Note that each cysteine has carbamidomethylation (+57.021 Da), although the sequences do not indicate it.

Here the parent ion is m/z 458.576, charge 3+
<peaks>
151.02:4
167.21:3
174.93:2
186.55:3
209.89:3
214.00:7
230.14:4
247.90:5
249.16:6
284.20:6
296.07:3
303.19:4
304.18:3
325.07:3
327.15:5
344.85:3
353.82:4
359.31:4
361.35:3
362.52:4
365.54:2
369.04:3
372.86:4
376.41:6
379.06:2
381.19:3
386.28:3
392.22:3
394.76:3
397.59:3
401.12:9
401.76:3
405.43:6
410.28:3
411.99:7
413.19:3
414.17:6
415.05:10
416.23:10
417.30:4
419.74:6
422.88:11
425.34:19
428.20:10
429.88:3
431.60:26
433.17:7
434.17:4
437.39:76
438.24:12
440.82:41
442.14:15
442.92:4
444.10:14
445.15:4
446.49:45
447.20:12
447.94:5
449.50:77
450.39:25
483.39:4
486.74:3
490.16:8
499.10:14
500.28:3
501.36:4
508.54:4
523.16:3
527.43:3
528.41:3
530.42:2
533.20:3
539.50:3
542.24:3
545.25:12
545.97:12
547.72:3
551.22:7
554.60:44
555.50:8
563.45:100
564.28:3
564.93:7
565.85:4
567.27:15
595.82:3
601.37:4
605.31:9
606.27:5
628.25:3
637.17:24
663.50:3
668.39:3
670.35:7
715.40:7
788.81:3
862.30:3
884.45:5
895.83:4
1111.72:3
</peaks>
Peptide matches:
#1 TM[Oxidation]EINTTHAIVK (almost certain)
Intensity explained: 25%
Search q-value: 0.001
From protein: Heat shock protein 83 (HSP83, P12861)
Protein positions: 608-619
Protein's organism: Trypanosoma brucei
Annotated peaks:
| m/z | ion |
|---|---|
| 359.31 | y3 |
| 567.27 | y5 |
| 668.39 | y6 |
| 442.14 | y8++ |
| 563.45 | y10++ |
| 637.17 | y11++ |
| 249.16 | b2 |
| 605.31 | b5 |
| 554.60 | y10-H2O++ |
| 499.10 | y9++ or b9-H2O++ |

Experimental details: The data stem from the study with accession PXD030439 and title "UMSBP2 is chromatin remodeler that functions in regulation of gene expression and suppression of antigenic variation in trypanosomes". The sample material stems from Trypanosoma brucei. The sample: material: cell lysate; treatment: affinity pull-down with TbUMSBP2 bait; extract: high-salt eluate, SDS-PAGE gel band, tryptic digest. Proteolysis was carried out with trypsin. Recorded with CID fragmentation (instrument: LTQ Orbitrap). Fragment masses are of low resolution, good to about 0.5 m/z.